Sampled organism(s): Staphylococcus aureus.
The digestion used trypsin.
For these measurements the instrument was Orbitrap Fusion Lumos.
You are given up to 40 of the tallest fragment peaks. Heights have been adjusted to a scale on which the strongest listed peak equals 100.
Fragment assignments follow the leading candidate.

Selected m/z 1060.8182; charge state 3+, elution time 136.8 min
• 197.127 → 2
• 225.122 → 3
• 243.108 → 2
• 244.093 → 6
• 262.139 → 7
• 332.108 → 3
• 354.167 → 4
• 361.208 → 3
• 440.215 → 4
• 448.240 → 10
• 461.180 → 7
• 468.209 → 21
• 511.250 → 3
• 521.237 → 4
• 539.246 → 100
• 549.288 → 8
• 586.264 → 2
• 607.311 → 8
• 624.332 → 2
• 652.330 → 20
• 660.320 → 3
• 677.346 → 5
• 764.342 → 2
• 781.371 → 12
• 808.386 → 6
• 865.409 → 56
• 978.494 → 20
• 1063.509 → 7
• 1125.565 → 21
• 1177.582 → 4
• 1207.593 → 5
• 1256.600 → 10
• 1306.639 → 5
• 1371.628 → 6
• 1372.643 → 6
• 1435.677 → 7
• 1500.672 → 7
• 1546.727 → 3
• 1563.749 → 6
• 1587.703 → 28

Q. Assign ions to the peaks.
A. 262.139: y2+ +DK, 361.208: y3+ +V, 448.240: y4+ +S, 549.288: y5+ +T, 677.346: y6+ +Q, 808.386: y7+ +M, 865.409: y8+ +G, 978.494: y9+ +I, 1125.565: y10+ +F, 1256.600: y11+ +M, 1371.628: y12+ +D, 1500.672: y13+ +E, 1587.703: y14+ +S, 225.122: b2+ +[Gln->pyro-Glu]-QL, 354.167: b3+ +E, 468.209: b4+ +N, 539.246: b5+ +A, 652.330: b6+ +I, 781.371: b7+ +E, 1207.593: b12+, 660.320: y6-NH3+, 521.237: b5-H2O+, 764.342: b7-NH3+, 197.127: a2+, 440.215: a4+, 511.250: a5+, 624.332: a6+, 243.108: internal AGN, 244.093: internal EN, 332.108: internal SED, 1372.643: y12+ isotope

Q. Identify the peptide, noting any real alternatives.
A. [Gln->pyro-Glu]-QLENAIEIAGNAGDDVSEDMFIGMQTSVDK (99%)

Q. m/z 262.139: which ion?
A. You are looking at y2+ at m/z 262.139, which corresponds to the last 2 residues (DK), charge 1+.

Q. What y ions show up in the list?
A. y2, y3, y4, y5, y6, y7, y8, y9, y10, y11, y12, y13 and y14.